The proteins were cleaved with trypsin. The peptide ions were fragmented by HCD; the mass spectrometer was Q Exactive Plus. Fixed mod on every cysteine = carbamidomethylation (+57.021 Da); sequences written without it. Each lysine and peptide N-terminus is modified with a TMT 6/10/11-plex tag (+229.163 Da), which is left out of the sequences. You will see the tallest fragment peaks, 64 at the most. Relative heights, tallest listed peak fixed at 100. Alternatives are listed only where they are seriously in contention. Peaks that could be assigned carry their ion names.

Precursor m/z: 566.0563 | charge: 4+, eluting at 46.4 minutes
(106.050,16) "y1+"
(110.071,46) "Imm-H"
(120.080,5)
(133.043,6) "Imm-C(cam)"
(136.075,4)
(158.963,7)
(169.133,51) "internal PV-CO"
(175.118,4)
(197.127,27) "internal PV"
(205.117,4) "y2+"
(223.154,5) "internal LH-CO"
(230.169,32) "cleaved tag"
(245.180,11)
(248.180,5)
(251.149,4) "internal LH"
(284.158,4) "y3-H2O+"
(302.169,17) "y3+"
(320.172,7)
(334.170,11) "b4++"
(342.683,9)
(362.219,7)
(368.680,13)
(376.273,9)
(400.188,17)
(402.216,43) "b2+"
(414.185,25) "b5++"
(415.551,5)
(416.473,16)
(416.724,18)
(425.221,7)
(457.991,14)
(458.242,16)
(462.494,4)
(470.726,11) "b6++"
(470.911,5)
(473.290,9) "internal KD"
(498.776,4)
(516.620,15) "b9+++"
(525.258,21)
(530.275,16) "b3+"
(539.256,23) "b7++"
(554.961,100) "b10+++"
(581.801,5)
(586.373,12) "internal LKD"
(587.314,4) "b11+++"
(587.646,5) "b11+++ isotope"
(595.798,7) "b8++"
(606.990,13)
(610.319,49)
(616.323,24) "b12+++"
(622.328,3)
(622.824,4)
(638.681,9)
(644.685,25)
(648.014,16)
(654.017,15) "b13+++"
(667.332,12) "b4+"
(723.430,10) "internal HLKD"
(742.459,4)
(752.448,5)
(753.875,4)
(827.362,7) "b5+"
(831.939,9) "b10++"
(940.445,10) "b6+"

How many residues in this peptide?
A total of 16 residues.

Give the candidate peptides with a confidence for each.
{"GDQHCLHLKDPSLPVS": "high"}

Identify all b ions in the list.
b2, b3, b4, b5, b6, b7, b8, b9, b10, b11, b12 and b13.

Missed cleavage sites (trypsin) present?
1 missed, following K9.

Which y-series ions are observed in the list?
y1, y2 and y3.

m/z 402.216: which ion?
The peak at m/z 402.216 comes from b2+, that is, the first 2 residues (GD), charge 1+.